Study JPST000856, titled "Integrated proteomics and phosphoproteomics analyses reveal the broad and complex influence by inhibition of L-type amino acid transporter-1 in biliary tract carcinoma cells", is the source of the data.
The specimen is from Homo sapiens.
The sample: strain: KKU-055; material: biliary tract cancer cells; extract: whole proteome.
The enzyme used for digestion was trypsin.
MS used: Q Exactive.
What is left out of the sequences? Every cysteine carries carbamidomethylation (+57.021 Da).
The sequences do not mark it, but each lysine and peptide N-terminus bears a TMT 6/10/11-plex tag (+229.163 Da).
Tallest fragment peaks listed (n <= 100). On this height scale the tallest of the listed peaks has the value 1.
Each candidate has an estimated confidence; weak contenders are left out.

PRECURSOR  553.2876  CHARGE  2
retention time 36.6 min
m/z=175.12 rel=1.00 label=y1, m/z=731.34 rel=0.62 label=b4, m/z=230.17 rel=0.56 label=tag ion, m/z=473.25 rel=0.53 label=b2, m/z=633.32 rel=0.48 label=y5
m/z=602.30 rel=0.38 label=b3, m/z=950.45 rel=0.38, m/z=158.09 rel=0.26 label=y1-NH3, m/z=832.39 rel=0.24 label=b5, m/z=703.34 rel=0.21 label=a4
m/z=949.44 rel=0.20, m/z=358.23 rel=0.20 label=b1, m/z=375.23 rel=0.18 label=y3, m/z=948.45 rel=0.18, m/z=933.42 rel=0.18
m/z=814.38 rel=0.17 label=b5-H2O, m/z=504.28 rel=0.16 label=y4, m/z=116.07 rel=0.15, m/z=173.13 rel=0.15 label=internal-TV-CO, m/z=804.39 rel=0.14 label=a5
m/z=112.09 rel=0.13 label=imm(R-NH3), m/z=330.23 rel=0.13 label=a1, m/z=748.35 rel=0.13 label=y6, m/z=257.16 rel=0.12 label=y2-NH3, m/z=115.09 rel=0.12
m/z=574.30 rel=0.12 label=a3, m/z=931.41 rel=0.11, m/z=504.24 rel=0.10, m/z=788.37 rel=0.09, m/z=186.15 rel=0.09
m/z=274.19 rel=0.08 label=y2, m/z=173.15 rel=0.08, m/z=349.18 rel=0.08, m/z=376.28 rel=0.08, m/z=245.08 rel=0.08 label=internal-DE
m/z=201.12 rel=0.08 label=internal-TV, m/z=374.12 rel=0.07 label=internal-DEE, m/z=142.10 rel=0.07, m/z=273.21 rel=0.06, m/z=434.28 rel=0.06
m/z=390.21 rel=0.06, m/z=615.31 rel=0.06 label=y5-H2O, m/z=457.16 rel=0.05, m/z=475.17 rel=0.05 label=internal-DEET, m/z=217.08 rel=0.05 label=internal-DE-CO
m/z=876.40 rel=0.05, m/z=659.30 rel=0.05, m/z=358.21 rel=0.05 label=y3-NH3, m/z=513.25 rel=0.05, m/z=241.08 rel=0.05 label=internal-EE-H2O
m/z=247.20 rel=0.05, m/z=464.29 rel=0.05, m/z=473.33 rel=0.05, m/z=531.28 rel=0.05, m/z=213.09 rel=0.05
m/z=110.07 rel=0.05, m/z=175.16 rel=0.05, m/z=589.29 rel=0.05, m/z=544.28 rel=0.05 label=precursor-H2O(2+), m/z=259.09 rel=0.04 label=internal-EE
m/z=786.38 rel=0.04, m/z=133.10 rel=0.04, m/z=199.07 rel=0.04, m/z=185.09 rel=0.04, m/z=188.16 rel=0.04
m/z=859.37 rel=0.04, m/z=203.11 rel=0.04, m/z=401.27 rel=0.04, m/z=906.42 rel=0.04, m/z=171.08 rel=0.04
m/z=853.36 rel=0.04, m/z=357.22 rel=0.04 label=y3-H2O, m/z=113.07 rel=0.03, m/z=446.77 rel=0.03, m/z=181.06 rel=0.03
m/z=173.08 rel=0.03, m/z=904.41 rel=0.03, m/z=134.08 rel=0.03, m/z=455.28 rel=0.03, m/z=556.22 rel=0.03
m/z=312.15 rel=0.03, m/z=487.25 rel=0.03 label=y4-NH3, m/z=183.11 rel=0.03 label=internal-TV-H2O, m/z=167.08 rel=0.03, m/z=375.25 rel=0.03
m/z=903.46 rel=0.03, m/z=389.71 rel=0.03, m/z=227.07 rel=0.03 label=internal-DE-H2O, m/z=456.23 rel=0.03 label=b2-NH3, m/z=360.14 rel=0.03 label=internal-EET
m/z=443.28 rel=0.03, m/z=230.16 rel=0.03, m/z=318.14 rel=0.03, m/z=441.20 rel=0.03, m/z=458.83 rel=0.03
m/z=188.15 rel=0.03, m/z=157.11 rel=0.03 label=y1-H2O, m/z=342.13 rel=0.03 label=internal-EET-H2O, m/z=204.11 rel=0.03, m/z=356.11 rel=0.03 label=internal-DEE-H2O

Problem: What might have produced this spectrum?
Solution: QDEETVR
Confidence in the match: very strong, 99%

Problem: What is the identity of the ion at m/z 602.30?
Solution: For m/z 602.30, the assignment is b3: the first 3 residues (QDE), charge 1+.